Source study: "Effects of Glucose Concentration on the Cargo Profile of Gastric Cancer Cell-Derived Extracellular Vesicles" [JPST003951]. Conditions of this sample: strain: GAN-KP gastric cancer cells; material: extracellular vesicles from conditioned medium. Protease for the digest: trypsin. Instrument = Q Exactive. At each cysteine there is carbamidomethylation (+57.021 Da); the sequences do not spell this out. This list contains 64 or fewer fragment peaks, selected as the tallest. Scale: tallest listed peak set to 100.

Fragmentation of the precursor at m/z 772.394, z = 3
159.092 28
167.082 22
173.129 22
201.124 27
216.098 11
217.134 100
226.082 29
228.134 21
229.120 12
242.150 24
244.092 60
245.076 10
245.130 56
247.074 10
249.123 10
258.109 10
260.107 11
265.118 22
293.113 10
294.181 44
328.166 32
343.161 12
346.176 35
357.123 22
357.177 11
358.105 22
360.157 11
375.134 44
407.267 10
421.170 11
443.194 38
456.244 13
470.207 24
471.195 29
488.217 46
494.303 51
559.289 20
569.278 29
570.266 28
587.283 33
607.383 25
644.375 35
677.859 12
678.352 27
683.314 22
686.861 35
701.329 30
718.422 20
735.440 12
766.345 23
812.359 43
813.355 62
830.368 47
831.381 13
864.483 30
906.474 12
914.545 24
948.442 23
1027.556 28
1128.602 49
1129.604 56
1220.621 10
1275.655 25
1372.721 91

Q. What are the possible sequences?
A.
* QMDLVNEIPFTYEQLSIFK (0.99)

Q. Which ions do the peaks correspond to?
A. 217.134: int. PF-CO; 1372.721: y11; 813.355: b7-NH3; 244.092: int. NE; 245.130: int. PF; 1129.604: y9+i; 494.303: y4; 1128.602: y9; 830.368: b7; 488.217: b4; 294.181: y2; 375.134: b3; 812.359: b7-H2O; 686.861: y11²⁺; 346.176: int. PFT; 587.283: b5; 328.166: int. PFT-H2O; 864.483: y7; 701.329: b6; 569.278: b5-H2O; 226.082: int. NE-H2O; 471.195: b4-NH3; 570.266: b5-NH3; 1027.556: y8; 201.124: int. LS; 678.352: y11-NH3²⁺; 607.383: y5; 1275.655: y10; 242.150: int. QL; 470.207: b4-H2O; 766.345: int. PFTYEQ; 357.123: b3-H2O; 683.314: b6-H2O; 265.118: int. TY; 173.129: int. LS-CO; 358.105: b3-NH3; 718.422: y6-NH3; 559.289: a5; 456.244: int. LVNE; 735.440: y6; 677.859: y11-H2O²⁺; 343.161: int. VNE; 229.120: int. DL; 360.157: int. MDL; 260.107: b2; 216.098: int. NE-CO; 357.177: int. NEI; 421.170: int. YEQ; 249.123: int. FT; 293.113: int. YE; 258.109: int. EQ; 247.074: int. MD; 407.267: y3

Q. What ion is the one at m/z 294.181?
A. Assignment for m/z 294.181: y2, i.e. the last 2 residues (FK), charge 1+.

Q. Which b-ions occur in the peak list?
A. b2, b3, b4, b5, b6 and b7.

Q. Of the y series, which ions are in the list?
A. y2, y3, y4, y5, y6, y7, y8, y9, y10 and y11.